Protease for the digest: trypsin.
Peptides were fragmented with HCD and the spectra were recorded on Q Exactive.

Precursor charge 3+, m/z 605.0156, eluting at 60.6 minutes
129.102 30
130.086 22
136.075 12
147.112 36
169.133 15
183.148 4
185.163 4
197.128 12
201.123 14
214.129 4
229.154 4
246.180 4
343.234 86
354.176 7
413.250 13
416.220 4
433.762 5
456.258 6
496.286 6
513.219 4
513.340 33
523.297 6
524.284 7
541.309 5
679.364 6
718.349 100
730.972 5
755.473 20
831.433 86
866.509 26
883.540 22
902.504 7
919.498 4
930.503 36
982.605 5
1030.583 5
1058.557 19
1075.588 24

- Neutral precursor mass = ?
  1812.025 Da, the result of (m/z minus 1.00728) times 3.

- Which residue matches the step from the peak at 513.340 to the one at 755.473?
  Spacing 242.133 -> lysine (K) with a diglycine remnant of ubiquitin, residue mass 242.138.

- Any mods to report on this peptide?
  Yes. What should be reported: a diglycine remnant of ubiquitin on K10.

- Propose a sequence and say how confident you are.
  1. GREIFDLVQK[+114.0429]GIPVK [99%]

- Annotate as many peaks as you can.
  [(129.102, "y1-H2O"), (130.086, "y1-NH3"), (147.112, "y1"), (169.133, "PV-CO internal"), (197.128, "PV internal"), (214.129, "b2"), (229.154, "y2-NH3"), (246.180, "y2"), (343.234, "y3"), (413.250, "K[+114.0429]GI internal"), (416.220, "b7(2+)"), (433.762, "y7-NH3(2+)"), (456.258, "b4"), (513.340, "y5"), (541.309, "QK[+114.0429]GI internal"), (679.364, "b11(2+)"), (718.349, "b6"), (755.473, "y6"), (831.433, "b7"), (866.509, "y7-NH3"), (883.540, "y7"), (902.504, "a8"), (930.503, "b8"), (982.605, "y8"), (1058.557, "b9")]

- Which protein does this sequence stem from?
  E3 ubiquitin-protein ligase RNF149 (Rnf149, Q3U2C5), residues 164 to 178.

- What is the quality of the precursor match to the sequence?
  theoretical_mz=605.0159; error=-0.4 ppm.

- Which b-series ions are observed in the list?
  b2, b4, b6, b7, b8, b9 and b11.

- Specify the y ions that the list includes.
  y1, y2, y3, y5, y6, y7 and y8.